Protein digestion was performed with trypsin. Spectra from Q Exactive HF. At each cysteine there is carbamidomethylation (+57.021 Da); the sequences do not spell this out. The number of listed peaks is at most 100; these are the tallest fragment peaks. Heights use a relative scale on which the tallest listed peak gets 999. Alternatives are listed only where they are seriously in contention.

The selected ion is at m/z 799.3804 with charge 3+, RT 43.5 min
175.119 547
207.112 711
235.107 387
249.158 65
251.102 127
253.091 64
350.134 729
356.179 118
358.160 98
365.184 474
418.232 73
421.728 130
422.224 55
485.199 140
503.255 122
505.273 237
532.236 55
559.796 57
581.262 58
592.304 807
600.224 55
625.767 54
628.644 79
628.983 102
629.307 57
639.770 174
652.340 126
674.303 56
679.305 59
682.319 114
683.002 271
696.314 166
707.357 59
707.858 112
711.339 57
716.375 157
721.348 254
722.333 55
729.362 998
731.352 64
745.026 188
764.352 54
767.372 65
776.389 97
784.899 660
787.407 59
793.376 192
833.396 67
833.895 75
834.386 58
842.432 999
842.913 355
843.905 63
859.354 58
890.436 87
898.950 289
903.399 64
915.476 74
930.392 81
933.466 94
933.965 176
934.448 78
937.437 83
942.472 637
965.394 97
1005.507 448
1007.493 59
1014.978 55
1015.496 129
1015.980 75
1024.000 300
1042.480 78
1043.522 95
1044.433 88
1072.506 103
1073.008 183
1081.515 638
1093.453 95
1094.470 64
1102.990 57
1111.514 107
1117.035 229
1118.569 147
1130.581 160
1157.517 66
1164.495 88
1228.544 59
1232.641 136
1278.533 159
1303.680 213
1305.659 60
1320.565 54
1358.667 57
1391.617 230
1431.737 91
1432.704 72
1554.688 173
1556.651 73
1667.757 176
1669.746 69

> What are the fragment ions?
175.119 -> y1, 505.273 -> y4, 592.304 -> y5, 729.362 -> y6, 365.184 -> y6 2+, 421.728 -> y7 2+, 1005.507 -> y8, 503.255 -> y8 2+, 559.796 -> y9 2+, 1232.641 -> y10, 1303.680 -> y11, 652.340 -> y11 2+, 1431.737 -> y12, 716.375 -> y12 2+, 784.899 -> y13 2+, 898.950 -> y15 2+, 942.472 -> y16 2+, 1024.000 -> y17 2+, 683.002 -> y17 3+, 1081.515 -> y18 2+, 721.348 -> y18 3+, 1117.035 -> y19 2+, 745.026 -> y19 3+, 235.107 -> b2, 350.134 -> b3, 600.224 -> b5, 965.394 -> b8, 1093.453 -> b9, 1164.495 -> b10, 1278.533 -> b11, 639.770 -> b11 2+, 1391.617 -> b12, 696.314 -> b12 2+, 1554.688 -> b13, 1667.757 -> b14, 834.386 -> b14 2+, 1111.514 -> b19 2+, 356.179 -> y6-H2O 2+, 707.357 -> y12-H2O 2+, 707.858 -> y12-NH3 2+, 776.389 -> y13-NH3 2+, 833.396 -> y14-H2O 2+, 833.895 -> y14-NH3 2+, 890.436 -> y15-NH3 2+, 933.466 -> y16-H2O 2+, 933.965 -> y16-NH3 2+, 1015.496 -> y17-NH3 2+, 1072.506 -> y18-H2O 2+, 1073.008 -> y18-NH3 2+, 937.437 -> b16-H2O 2+, 1102.990 -> b19-NH3 2+, 207.112 -> a2, 793.376 -> precursor-H2O 3+, 251.102 -> internal YS, 253.091 -> internal DH

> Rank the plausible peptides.
YADYSLDHQANLYLHSSKDR (very high, 99%)